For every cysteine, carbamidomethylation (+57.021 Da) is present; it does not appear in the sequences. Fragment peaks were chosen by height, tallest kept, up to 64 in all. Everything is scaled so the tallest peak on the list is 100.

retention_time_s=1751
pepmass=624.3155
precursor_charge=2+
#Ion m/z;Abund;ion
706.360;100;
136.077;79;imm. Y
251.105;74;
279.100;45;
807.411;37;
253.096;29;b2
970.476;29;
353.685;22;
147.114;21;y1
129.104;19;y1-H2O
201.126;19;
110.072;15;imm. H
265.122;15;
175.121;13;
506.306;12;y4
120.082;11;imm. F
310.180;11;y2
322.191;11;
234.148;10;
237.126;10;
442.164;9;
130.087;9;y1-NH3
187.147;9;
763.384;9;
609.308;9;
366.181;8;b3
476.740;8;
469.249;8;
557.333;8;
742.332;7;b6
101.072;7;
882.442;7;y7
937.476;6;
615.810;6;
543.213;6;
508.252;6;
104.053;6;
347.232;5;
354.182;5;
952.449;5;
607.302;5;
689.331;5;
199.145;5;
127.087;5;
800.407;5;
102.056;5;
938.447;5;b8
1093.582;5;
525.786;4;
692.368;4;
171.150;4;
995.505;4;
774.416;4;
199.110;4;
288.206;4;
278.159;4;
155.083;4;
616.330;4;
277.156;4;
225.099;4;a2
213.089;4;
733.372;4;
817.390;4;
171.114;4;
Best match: DHINFDPVYK
ID confidence: 98%
Modified residues: none; Formula: C58H82N14O17; Calculated mass: 1246.5982 Da; Error: +14.6 ppm; Matched intensity: 29%; Bond coverage: 5 of 9; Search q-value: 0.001; From protein: Interleukin-6 receptor subunit beta (IL6ST, P40189); Residues: 210-219; Measured neutral mass: 1246.616 Da; Specificity: one end was not made by the enzyme; Stretches of unproven order: D1-H2, N4-D6, P7-V8

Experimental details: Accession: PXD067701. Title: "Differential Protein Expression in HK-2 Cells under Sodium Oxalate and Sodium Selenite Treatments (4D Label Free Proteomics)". The biological source of the sample is Homo sapiens. Sample details: strain: HK-2; material: cells. The sample was digested using trypsin. The fragmentation method was HCD, and the measurements were made on Q Exactive.